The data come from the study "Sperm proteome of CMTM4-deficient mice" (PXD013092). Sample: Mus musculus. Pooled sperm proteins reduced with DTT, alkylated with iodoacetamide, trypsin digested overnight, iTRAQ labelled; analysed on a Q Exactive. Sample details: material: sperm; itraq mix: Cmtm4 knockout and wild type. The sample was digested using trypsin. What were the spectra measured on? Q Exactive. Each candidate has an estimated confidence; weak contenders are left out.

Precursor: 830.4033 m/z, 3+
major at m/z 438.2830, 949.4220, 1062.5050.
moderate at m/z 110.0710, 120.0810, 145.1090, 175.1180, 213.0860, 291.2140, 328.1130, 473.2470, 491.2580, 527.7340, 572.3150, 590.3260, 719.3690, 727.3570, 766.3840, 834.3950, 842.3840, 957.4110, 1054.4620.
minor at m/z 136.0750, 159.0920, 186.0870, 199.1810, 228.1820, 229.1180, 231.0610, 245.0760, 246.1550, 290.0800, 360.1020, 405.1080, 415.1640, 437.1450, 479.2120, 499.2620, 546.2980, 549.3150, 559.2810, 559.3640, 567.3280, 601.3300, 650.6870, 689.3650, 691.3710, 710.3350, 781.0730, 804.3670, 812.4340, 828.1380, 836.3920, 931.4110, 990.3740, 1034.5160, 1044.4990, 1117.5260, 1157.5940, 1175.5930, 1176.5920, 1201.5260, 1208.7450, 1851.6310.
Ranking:
1. [iTRAQ4plex]-TSGTVEDDLIIFPDDC[Carbamidomethyl]EFK[iTRAQ4plex] - firm
Modifications: an iTRAQ 4-plex tag on the N-terminus, carbamidomethylation on C16 and an iTRAQ 4-plex tag on K19 | Bonds covered: 16 of 18 | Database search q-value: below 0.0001 | Observed mass: 2488.188 Da | Order taken from the database: S2-T4
Fragment annotation: 120.0810 Imm-F, 145.1090 whole tag, 213.0860 internal PD, 229.1180 internal VE, 231.0610 internal DD, 245.0760 internal ED, 246.1550 b1, 290.0800 internal C[Carbamidomethyl]E, 291.2140 y1, 328.1130 internal PDD, 360.1020 internal EDD, 405.1080 internal DC[Carbamidomethyl]E, 437.1450 internal C[Carbamidomethyl]EF, 438.2830 y2, 473.2470 b4-18, 479.2120 y6^2+, 491.2580 b4, 527.7340 y7^2+, 549.3150 y3-18, 567.3280 y3, 572.3150 b5-18, 590.3260 b5, 691.3710 a6, 710.3350 y4-17, 719.3690 b6, 727.3570 y4, 834.3950 b7, 842.3840 y5, 931.4110 b8-18, 949.4220 b8, 957.4110 y6, 1034.5160 a9, 1044.4990 b9-18, 1054.4620 y7, 1062.5050 b9, 1175.5930 b10, 1176.5920 b10 13C, 1201.5260 y8